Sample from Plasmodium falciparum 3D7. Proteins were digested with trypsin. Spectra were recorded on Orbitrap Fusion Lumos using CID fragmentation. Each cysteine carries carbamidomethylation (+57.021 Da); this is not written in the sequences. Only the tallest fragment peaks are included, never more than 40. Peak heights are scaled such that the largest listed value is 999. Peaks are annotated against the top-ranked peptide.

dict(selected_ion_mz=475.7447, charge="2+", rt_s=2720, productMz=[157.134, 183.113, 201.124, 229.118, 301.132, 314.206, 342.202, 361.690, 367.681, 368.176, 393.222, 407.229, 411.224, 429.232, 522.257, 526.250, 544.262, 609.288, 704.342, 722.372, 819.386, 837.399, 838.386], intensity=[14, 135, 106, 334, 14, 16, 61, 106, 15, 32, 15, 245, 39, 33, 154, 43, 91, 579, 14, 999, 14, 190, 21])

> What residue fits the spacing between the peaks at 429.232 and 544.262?
The match is aspartate (D): gap 115.030, residue mass 115.027.

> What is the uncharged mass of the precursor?
949.475 Da, which is the difference m/z − 1.00728 multiplied by 2.

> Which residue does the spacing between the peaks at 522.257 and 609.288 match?
They sit 87.031 apart, and that matches serine (S) (residue mass 87.032).

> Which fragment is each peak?
201.124 [a2], 229.118 [b2], 314.206 [a3], 342.202 [b3], 361.690 [y6^2+], 407.229 [y3], 411.224 [b4-18], 429.232 [b4], 522.257 [y4], 526.250 [b5-18], 544.262 [b5], 609.288 [y5], 722.372 [y6], 819.386 [y7-18], 837.399 [y7]

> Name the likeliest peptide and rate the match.
LDISDPYK - 99%

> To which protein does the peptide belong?
High molecular weight rhoptry protein 2 (RhopH2, C0H571), residues 1355 to 1362.

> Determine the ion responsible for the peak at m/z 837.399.
The ion observed at m/z 837.399 is y7. It represents the last 7 residues (DISDPYK), charge 1+.

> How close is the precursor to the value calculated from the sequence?
Theoretical m/z 475.7451; mass error -0.9 ppm.